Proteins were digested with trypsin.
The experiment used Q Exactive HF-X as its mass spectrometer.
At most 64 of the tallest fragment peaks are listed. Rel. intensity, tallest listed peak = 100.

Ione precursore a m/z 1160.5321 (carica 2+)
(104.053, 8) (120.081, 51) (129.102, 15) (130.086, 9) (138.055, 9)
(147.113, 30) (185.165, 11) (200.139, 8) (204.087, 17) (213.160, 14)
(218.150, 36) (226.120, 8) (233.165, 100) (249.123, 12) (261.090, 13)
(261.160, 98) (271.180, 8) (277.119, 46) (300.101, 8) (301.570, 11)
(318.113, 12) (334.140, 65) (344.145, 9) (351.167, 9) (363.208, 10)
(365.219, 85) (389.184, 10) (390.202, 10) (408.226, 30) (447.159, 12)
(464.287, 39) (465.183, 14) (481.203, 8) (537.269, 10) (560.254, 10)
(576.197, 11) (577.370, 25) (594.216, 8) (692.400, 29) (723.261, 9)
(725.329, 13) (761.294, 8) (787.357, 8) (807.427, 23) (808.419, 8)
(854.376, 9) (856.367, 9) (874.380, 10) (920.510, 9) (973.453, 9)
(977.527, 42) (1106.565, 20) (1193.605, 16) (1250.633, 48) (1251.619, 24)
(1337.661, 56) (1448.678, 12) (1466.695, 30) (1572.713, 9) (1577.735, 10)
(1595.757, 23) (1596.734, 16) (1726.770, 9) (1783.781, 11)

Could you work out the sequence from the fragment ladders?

Precursor m/z = 1160.5321, charge = 2+, neutral mass = 2319.050 Da.

y series from the C-terminal end, starting value H2O + H+ (19.018):
y1 147.113: +128.095 = K
y2 218.150: +71.037 = A
y3 365.219: +147.069 = F
y4 464.287: +99.068 = V
y5 577.370: +113.083 = L/I
y6 692.400: +115.030 = D
y7 807.427: +115.027 = D
y8 920.510: +113.083 = L/I
y9 977.527: +57.017 = G
y10 1106.565: +129.038 = E
y11 1193.605: +87.040 = S
y12 1250.633: +57.028 = G
y13 1337.661: +87.028 = S
y14 1466.695: +129.034 = E
y15 1595.757: +129.062 = E
The last y ion falls 724.30 short of MH+, which corresponds to an unresolved gap

Reading from the N-terminal end, the b series starts at a proton (1.007):
b2 261.160: +260.153 = a mass that would fit F + L/I
b3 408.226: +147.066 = F
b4 537.269: +129.043 = E
b6 725.329: +188.060 = a mass that would fit G + M, or S + T
b7 854.376: +129.047 = E

What the steps support is [260.153 Da]FE[188.060 Da]EESGSEGLDDLVFAK; they leave the rest open. Read L as L or I.

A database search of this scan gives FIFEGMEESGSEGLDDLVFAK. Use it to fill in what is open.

260.153 = FI (calculated 260.152)
188.060 = GM (calculated 188.062)
Calculated mass 2319.062 Da; observed 2319.050 Da.

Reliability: confident
Labelled peaks:
104.053  M immonium
120.081  F immonium
129.102  y1-H2O
130.086  y1-NH3
147.113  y1
185.165  int(LV-CO)
200.139  y2-H2O
213.160  int(LV)
218.150  y2
233.165  a2
249.123  int(FE-CO)
261.090  int(ME)
261.160  b2
277.119  int(FE)
300.101  int(EGM-H2O)
318.113  int(EGM)
334.140  int(FEG)
344.145  int(LDD)
365.219  y3
390.202  int(IFE)
408.226  b3
464.287  y4
465.183  int(FEGM)
537.269  b4
577.370  y5
692.400  y6
725.329  b6
807.427  y7
854.376  b7
920.510  y8
977.527  y9
1106.565  y10
1193.605  y11
1250.633  y12
1337.661  y13
1448.678  y14-H2O
1466.695  y14
1577.735  y15-H2O
1595.757  y15
1726.770  y16
1783.781  y17